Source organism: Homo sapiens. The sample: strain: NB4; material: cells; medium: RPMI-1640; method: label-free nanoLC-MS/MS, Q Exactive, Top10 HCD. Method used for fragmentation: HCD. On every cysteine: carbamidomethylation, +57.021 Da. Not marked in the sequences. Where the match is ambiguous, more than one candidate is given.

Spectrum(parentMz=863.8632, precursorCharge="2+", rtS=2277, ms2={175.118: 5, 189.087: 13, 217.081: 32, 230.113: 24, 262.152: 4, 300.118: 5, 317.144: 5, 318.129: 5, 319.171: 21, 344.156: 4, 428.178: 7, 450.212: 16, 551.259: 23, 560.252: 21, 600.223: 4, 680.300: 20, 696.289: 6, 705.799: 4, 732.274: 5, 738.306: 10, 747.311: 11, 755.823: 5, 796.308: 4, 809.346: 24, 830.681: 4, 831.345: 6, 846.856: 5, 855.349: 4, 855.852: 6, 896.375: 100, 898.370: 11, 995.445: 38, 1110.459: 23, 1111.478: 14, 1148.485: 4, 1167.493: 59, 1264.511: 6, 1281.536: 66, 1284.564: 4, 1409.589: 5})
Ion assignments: y1 at 175.118; y2 at 262.152; y3 at 319.171; y4 at 450.212; y5 at 551.259; y6 at 680.300; y7 at 809.346; y8 at 896.375; y9 at 995.445; y10 at 1110.459; y11 at 1167.493; y12 at 1281.536; y13 at 1409.589; y14²⁺ at 755.823; b2 at 217.081; b3 at 318.129; b7 at 732.274; b8 at 831.345; y12-NH3 at 1264.511; y13-H2O²⁺ at 696.289; y14-NH3²⁺ at 747.311; b3-H2O at 300.118; b4-H2O at 428.178; b6-NH3 at 600.223; a2 at 189.087; precursor-NH3²⁺ at 855.349; internal TQ at 230.113; internal TQN at 344.156; precursor-NH3²⁺ 13C at 855.852
Top hit: SETQNGDVSEETMGSR (0.99)
Mods: none; Elemental formula: C65H107N21O32S; Calculated monoisotopic mass: 1725.7112 Da; Intensity explained: 87%; Cleavages seen: 14 of 15; Organism: Homo sapiens